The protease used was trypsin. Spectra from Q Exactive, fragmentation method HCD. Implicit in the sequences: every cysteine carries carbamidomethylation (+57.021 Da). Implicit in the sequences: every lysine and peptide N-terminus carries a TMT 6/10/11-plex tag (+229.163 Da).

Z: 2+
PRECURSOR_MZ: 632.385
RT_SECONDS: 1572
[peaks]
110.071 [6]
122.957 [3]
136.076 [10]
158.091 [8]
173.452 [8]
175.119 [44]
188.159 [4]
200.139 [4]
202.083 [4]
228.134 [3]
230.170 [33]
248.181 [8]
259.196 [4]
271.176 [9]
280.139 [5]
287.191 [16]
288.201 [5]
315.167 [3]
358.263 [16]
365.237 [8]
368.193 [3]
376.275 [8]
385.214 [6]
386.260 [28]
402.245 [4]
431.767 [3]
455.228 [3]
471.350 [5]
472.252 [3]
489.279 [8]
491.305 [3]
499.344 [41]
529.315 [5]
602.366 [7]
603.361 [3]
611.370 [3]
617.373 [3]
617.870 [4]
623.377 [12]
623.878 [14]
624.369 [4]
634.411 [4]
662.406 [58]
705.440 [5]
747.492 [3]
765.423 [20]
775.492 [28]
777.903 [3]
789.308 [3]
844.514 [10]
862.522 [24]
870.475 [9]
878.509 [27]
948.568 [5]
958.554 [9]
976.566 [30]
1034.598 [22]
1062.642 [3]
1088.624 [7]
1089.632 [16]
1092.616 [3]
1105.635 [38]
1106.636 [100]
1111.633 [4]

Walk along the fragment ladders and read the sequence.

The precursor's neutral mass is 1262.755 Da, given m/z 632.385 and charge 2+.

y series from the C-terminal end, starting value H2O + H+ (19.018):
y1 175.119: +156.101 = R
y2 288.201: +113.082 = L/I
y3 402.245: +114.044 = N
y4 489.279: +87.034 = S
y5 602.366: +113.087 = L/I
y6 765.423: +163.057 = Y
y7 878.509: +113.086 = L/I
Remainder from the last y ion to MH+: 385.25 = a gap that fits R, or G + V, after taking off the terminal +229.16 (order open)

We read the b series from the N-terminus, starting from a proton (1.007):
b1 287.191: +286.184 = G with the terminal +229.16
b2 386.260: +99.069 = V
b3 499.344: +113.084 = L/I
b4 662.406: +163.062 = Y
b5 775.492: +113.086 = L/I
b6 862.522: +87.030 = S
b7 976.566: +114.044 = N
Last b ion to MH+ minus water: 269.19 = a gap that fits L/I + R (order open)

The spectrum is assigned to GVIYLSNIR, calculated mass 1262.755 Da. Note that the steps do not separate L from I.

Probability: 99%
Interpreted peaks: 136.076 is imm Y; 158.091 is y(1)-NH3; 175.119 is y(1); 200.139 is internal NI-CO; 202.083 is internal SN; 228.134 is internal NI; 230.170 is whole tag; 259.196 is a(1); 271.176 is y(2)-NH3; 287.191 is b(1); 288.201 is y(2); 315.167 is internal LSN; 358.263 is a(2); 386.260 is b(2); 402.245 is y(3); 471.350 is a(3); 472.252 is y(4)-NH3; 489.279 is y(4); 499.344 is b(3); 602.366 is y(5); 623.377 is precursor-H2O(2+); 623.878 is precursor-H2O(2+) M+1; 634.411 is a(4); 662.406 is b(4); 747.492 is a(5); 765.423 is y(6); 775.492 is b(5); 844.514 is b(6)-H2O; 862.522 is b(6); 878.509 is y(7); 948.568 is a(7); 958.554 is b(7)-H2O; 976.566 is b(7)